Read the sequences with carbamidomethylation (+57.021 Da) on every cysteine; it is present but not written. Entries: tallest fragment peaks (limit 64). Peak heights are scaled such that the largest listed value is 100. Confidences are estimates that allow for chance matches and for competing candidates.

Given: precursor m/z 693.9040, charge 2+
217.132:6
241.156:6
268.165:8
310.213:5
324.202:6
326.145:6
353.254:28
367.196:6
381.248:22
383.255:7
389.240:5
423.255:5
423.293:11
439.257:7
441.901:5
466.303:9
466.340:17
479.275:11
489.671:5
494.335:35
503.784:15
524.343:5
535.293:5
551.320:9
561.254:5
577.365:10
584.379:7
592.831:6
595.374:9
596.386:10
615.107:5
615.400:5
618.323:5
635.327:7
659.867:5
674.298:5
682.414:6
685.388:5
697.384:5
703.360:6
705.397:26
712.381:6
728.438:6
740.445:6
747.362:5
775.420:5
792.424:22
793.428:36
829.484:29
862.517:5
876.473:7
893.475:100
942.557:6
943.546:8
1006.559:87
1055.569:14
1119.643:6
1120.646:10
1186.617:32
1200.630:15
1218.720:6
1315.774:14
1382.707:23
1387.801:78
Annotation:
268.165,b_3
310.213,internal PVI
353.254,a_4
381.248,b_4
466.340,a_5
494.335,b_5
503.784,y_10++
524.343,internal PVILT
535.293,y_5
551.320,y_11-H2O++
577.365,b_6-H2O
584.379,y_6-CH4SO
595.374,b_6
682.414,b_7
685.388,parent-NH3++
705.397,y_7
792.424,y_8
893.475,y_9
942.557,y_10-CH4SO
1006.559,y_10
1119.643,y_11
1218.720,y_12
1315.774,y_13
Peptide matches:
#1 APVILTSGILM(ox)GAK [99%]
Chemical formula: C62H111N15O18S
Theoretical neutral mass: 1385.7952 Da
Backbone bonds with an ion: 8 of 13
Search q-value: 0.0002

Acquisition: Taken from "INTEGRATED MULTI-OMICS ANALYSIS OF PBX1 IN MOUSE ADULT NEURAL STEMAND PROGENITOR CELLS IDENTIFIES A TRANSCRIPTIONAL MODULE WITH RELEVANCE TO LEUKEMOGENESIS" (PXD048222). The sample originates from Mus musculus. Digested with trypsin. The experiment used timsTOF Pro 2 as its mass spectrometer. Fragment peaks have been charge-reduced to 1+ wherever their charge could be determined.